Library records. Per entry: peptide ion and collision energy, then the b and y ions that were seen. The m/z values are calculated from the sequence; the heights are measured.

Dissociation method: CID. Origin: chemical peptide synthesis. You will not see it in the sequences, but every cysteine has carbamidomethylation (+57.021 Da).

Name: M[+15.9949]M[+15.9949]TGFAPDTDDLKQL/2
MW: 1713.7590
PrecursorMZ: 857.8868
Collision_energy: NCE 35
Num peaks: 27
260.160 2 y(2)+
295.078 4 b(2)+
388.255 7 y(3)+
396.126 3 b(3)+
453.147 3 b(4)+
501.340 7 y(4)+
600.216 11 b(5)+
616.366 6 y(5)+
671.253 25 b(6)+
710.851 3 y(13)++
728.310 4 b(13)++
731.393 5 y(6)+
768.305 2 b(7)+
792.339 35 b(14)++
832.441 14 y(7)+
883.332 5 b(8)+
947.468 3 y(8)+
984.380 4 b(9)+
1044.521 100 y(9)+
1099.407 6 b(10)+
1115.558 34 y(10)+
1214.434 10 b(11)+
1262.626 5 y(11)+
1319.648 12 y(12)+
1327.518 12 b(12)+
1420.695 11 y(13)+
1455.613 20 b(13)+

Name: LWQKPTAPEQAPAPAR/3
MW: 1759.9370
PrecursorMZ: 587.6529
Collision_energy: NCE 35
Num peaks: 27
256.153 12 y(5)++
291.672 1 y(6)++
300.171 11 b(2)+
343.209 5 y(3)+
355.701 5 y(7)++
414.246 3 y(4)+
428.229 5 b(3)+
461.761 1 b(8)++
468.749 32 y(9)++
504.267 2 y(10)++
511.299 100 y(5)+
526.282 9 b(9)++
554.791 2 y(11)++
556.324 4 b(4)+
582.336 11 y(6)+
603.317 8 y(12)++
625.830 81 b(11)++
667.365 9 y(13)++
710.394 9 y(7)+
731.394 43 y(14)++
754.425 1 b(6)+
824.434 2 y(15)++
825.462 21 b(7)+
839.437 1 y(8)+
936.490 2 y(9)+
1051.557 3 b(9)+
1250.653 6 b(11)+

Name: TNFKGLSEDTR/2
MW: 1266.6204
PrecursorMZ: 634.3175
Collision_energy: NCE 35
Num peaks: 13
276.167 67 y(2)+
391.194 2 y(3)+
491.261 2 b(4)+
520.236 3 y(4)+
548.283 6 b(5)+
607.268 13 y(5)+
661.367 4 b(6)+
720.352 4 y(6)+
748.399 2 b(7)+
777.374 16 y(7)+
877.441 3 b(8)+
992.468 100 b(9)+
1093.516 1 b(10)+

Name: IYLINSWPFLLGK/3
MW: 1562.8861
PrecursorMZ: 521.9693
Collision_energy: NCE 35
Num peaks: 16
277.155 20 b(2)+
317.218 2 y(3)+
337.715 32 y(6)++
390.239 10 b(3)+
430.302 3 y(4)+
474.271 4 y(8)++
503.323 24 b(4)+
531.293 3 y(9)++
577.371 5 y(5)+
587.835 3 y(10)++
617.366 3 b(5)+
644.377 17 y(11)++
674.424 100 y(6)+
704.398 2 b(6)+
725.908 10 y(12)++
890.477 2 b(7)+

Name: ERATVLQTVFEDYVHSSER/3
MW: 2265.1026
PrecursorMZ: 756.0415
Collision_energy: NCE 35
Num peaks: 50
279.156 1 b(5)++
286.151 2 b(2)+
304.162 2 y(2)+
308.146 21 y(5)++
335.698 1 b(6)++
357.188 5 b(3)+
391.194 14 y(3)+
399.727 4 b(7)++
439.212 13 y(7)++
450.251 10 b(8)++
458.236 4 b(4)+
478.226 66 y(4)+
496.725 21 y(8)++
499.785 3 b(9)++
557.304 21 b(5)+
561.247 8 y(9)++
573.319 4 b(10)++
615.284 100 y(5)+
634.781 48 y(10)++
637.841 4 b(11)++
670.388 29 b(6)+
684.315 12 y(11)++
695.354 10 b(12)++
714.353 60 y(6)+
734.839 13 y(12)++
776.886 4 b(13)++
798.447 28 b(7)+
826.420 5 b(14)++
855.410 10 y(14)++
877.416 31 y(7)+
894.949 41 b(15)++
899.495 28 b(8)+
904.944 2 y(15)++
938.465 15 b(16)++
955.468 7 y(16)++
981.981 13 b(17)++
990.987 9 y(17)++
992.443 53 y(8)+
998.563 54 b(9)+
1046.503 16 b(18)++
1069.037 1 y(18)++
1121.486 42 y(9)+
1145.631 14 b(10)+
1268.554 64 y(10)+
1274.674 8 b(11)+
1367.623 7 y(11)+
1389.701 14 b(12)+
1468.670 4 y(12)+
1552.764 5 b(13)+
1651.833 9 b(14)+

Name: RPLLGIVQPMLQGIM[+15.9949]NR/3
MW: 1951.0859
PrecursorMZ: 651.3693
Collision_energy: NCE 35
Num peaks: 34
289.162 3 y(2)+
325.721 3 b(6)++
367.245 4 b(3)+
375.255 11 b(7)++
424.226 6 y(7)++
436.197 16 y(3)+
439.285 42 b(8)++
480.329 4 b(4)+
487.811 11 b(9)++
537.351 7 b(5)+
538.273 100 y(9)++
549.281 10 y(4)+
553.331 28 b(10)++
602.302 18 y(10)++
606.303 53 y(5)+
609.873 58 b(11)++
673.902 57 b(12)++
702.413 21 b(13)++
708.379 2 y(12)++
734.361 34 y(6)+
736.889 2 y(13)++
749.503 19 b(7)+
758.955 29 b(14)++
793.431 2 y(14)++
832.473 15 b(15)++
847.445 25 y(7)+
877.562 52 b(8)+
889.494 4 b(16)++
898.500 20 y(16)++
978.486 3 y(8)+
1075.539 41 y(9)+
1105.655 6 b(10)+
1203.597 3 y(10)+
1218.739 2 b(11)+

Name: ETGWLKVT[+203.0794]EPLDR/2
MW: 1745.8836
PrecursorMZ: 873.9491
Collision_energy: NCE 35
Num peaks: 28
288.119 2 b(3)+
290.146 2 y(2)+
358.192 3 b(6)++
467.230 3 y(6)++
474.198 13 b(4)+
500.283 75 y(4)+
516.764 2 y(7)++
559.790 12 b(8)++
580.812 3 y(8)++
587.282 22 b(5)+
624.311 2 b(9)++
629.325 28 y(5)+
637.354 3 y(9)++
672.838 6 b(10)++
715.377 10 b(6)+
730.393 100 y(10)++
758.904 32 y(11)++
809.428 69 y(12)++
814.446 68 b(7)+
933.452 64 y(6)+
1032.521 88 y(7)+
1118.573 3 b(8)+
1160.616 60 y(8)+
1247.615 14 b(9)+
1273.700 24 y(9)+
1457.752 2 b(11)+
1516.801 3 y(11)+
1572.779 18 b(12)+

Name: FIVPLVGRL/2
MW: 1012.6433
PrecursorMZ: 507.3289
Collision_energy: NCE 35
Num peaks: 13
261.160 38 b(2)+
327.719 11 y(6)++
345.224 5 y(3)+
360.228 33 b(3)+
377.253 21 y(7)++
441.782 6 b(8)++
444.293 3 y(4)+
457.281 1 b(4)+
557.377 2 y(5)+
570.365 1 b(5)+
654.430 100 y(6)+
669.433 3 b(6)+
753.498 24 y(7)+

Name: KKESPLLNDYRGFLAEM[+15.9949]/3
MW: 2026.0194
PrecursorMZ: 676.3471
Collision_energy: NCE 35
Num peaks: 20
295.096 4 y(2)+
366.133 8 y(3)+
398.750 2 b(7)++
455.771 1 b(8)++
479.217 4 y(4)+
513.285 9 b(9)++
594.817 2 b(10)++
616.274 2 y(10)++
626.285 1 y(5)+
683.307 1 y(6)+
701.378 2 b(12)++
774.912 20 b(13)++
796.493 2 b(7)+
831.454 63 b(14)++
839.408 2 y(7)+
866.973 78 b(15)++
931.494 100 b(16)++
949.969 2 y(16)++
1002.471 4 y(8)+
1025.563 2 b(9)+

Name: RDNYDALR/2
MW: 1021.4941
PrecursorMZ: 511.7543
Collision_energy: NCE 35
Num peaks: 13
175.119 16 y(1)+
272.135 7 b(2)+
288.203 1 y(2)+
359.240 87 y(3)+
386.178 2 b(3)+
474.267 2 y(4)+
549.242 3 b(4)+
637.330 3 y(5)+
664.269 100 b(5)+
735.306 18 b(6)+
751.373 13 y(6)+
848.390 26 b(7)+
866.400 9 y(7)+

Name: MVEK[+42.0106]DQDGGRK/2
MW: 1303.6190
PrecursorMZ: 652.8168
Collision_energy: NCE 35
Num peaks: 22
231.116 11 b(2)+
303.214 2 y(2)+
330.675 2 y(6)++
360.235 19 y(3)+
387.179 1 b(6)++
388.188 1 y(7)++
417.257 100 y(4)+
473.241 28 y(8)++
530.264 23 b(4)+
532.284 46 y(5)+
537.762 74 y(9)++
579.764 4 b(10)++
587.297 35 y(10)++
645.291 64 b(5)+
660.342 63 y(6)+
773.350 8 b(6)+
775.369 52 y(7)+
888.377 50 b(7)+
945.475 36 y(8)+
1074.517 44 y(9)+
1158.521 14 b(10)+
1173.586 3 y(10)+